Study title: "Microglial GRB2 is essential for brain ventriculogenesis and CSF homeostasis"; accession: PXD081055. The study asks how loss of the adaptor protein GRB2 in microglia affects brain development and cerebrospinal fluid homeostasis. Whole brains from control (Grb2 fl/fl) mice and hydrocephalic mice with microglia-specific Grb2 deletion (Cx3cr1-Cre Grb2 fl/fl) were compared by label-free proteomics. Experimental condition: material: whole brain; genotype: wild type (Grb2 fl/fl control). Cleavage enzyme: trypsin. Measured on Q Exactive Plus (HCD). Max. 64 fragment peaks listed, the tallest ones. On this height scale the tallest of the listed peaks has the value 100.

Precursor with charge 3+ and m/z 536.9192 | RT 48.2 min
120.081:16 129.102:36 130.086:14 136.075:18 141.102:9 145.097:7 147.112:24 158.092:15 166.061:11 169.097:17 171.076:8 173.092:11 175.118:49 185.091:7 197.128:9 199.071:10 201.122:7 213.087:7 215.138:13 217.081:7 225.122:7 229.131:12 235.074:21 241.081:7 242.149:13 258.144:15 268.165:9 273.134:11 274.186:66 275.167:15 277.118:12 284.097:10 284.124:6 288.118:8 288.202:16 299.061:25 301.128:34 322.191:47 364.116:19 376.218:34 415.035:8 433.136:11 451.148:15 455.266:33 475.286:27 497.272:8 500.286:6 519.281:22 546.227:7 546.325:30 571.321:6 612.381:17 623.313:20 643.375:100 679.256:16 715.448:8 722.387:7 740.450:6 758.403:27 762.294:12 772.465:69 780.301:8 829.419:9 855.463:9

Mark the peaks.
| m/z | ion |
|---|---|
| 643.375 | y7+ |
| 322.191 | y7++ |
| 129.102 | y1-H2O+ |
| 376.218 | y4+ |
| 546.325 | y6+ |
| 758.403 | y8+ |
| 475.286 | y5+ |
| 147.112 | y1+ |
| 235.074 | b2+ |
| 623.313 | y13++ |
| 364.116 | b3+ |
| 169.097 | int PA |
| 679.256 | b6+ |
| 451.148 | b4+ |
| 258.144 | y3-NH3+ |
| 130.086 | y1-NH3+ |
| 762.294 | b7-H2O+ |
| 433.136 | b4-H2O+ |
| 173.092 | int TA |
| 199.071 | int SE-H2O |
| 141.102 | int PA-CO |
| 268.165 | int PAV |
| 288.118 | int DTA |
| 171.076 | b2-CH4SO+ |
| 497.272 | int PAVTGA |
| 780.301 | b7+ |
| 217.081 | int SE |
| 185.091 | int DP-CO |
| 213.087 | int DP |
| 145.097 | int TA-CO |
| 201.122 | y2-NH3+ |
| 284.124 | int ADP |

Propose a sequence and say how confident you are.
M[+15.9949]SESLDTADPAVTGAK, secure, 99%

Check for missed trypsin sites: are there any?
Count: 0.

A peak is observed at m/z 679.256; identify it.
That peak, m/z 679.256, is b6+: the first 6 residues (MSESLD), charge 1+.